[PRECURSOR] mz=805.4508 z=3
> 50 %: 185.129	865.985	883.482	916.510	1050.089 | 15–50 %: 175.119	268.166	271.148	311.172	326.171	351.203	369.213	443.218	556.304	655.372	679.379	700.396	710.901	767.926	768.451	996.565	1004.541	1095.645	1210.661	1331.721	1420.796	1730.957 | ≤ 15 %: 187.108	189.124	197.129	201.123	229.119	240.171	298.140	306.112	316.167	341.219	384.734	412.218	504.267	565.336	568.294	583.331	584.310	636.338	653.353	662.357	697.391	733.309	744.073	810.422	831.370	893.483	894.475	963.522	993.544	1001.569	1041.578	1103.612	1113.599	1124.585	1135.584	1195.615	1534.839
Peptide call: ALMPGITPVNPLDVLDIVLMHR
Confidence: 99%
Elemental formula: C109H184N28O29S2
Precursor error: +3.3 ppm
Bonds covered: 16 of 21
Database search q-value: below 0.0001
Precursor neutral mass: 2413.331 Da
Order taken from the database: A1-L2, G5-I6, P8-V9, P11-L12, M20-H21
Interpreted peaks:
m/z 175.119: y1
m/z 185.129: b2
m/z 197.129: internal PV
m/z 201.123: internal LD-CO
m/z 229.119: internal LD
m/z 268.166: internal PGI
m/z 311.172: internal PVN
m/z 316.167: b3
m/z 326.171: internal PLD
m/z 369.213: internal PGIT
m/z 384.734: y6(2+)
m/z 412.218: internal TPVN
m/z 443.218: y3
m/z 556.304: y4
m/z 565.336: internal PGITPV
m/z 583.331: b6
m/z 636.338: internal PVNPLD
m/z 653.353: internal PLDVLD
m/z 655.372: y5
m/z 700.396: y19(3+)
m/z 710.901: y12(2+)
m/z 744.073: y20(3+)
m/z 767.926: y13(2+)
m/z 768.451: y6
m/z 865.985: y15(2+)
m/z 883.482: y7
m/z 916.510: y16(2+)
m/z 996.565: y8
m/z 1001.569: y18(2+)
m/z 1041.578: y19-NH3(2+)
m/z 1050.089: y19(2+)
m/z 1095.645: y9
m/z 1210.661: y10
m/z 1420.796: y12
m/z 1534.839: y13
m/z 1730.957: y15

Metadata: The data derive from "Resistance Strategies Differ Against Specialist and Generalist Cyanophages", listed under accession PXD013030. Experimental condition: organism: Synechococcus; treatment: cyanophage infection. The peptides come from proteins digested with trypsin. Tandem mass spectra were obtained on Q Exactive by means of HCD fragmentation.